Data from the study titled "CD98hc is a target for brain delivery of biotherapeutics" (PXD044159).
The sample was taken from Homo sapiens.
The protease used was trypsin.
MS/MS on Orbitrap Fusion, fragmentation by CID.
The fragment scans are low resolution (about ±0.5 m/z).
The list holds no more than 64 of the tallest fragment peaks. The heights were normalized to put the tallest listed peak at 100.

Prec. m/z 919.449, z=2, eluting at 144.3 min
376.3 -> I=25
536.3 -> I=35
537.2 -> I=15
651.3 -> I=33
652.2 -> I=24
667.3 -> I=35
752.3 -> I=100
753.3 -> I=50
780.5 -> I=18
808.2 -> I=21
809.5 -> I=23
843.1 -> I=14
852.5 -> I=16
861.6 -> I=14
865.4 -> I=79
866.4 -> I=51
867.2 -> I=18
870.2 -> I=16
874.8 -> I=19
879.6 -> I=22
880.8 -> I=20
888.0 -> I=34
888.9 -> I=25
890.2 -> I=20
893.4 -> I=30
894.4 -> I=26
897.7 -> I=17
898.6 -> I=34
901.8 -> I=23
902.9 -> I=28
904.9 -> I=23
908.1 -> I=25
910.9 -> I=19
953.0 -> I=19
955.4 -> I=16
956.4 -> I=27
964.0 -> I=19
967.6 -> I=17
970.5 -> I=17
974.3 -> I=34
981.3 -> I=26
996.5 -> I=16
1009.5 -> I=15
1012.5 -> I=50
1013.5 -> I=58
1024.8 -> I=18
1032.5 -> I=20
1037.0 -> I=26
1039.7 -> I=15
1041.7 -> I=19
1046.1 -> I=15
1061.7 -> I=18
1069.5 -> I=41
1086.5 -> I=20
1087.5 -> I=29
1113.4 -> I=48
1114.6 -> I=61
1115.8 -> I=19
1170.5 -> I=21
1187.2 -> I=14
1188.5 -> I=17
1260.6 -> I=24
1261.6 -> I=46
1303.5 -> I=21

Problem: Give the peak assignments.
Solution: y4 at 752.3, y5 at 865.4, y5+i at 866.4, y4+i at 753.3, y6 at 1012.5, y7 at 1113.4, y2 at 536.3, y3 at 651.3, y1 at 376.3, y8 at 1260.6, b7-H2O at 808.2, b9 at 1086.5, b8-H2O at 955.4, y2+i at 537.2

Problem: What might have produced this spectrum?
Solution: IGDEYFTFITDC(cam)K(tmt)
Confidence in the match: confident, 99%

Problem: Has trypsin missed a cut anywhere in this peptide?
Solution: No missed cleavages.

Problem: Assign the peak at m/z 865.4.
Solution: Peak m/z 865.4 -> y5: the last 5 residues (ITDCK), charge 1+.

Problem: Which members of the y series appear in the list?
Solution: y1, y2, y3, y4, y5, y6, y7 and y8.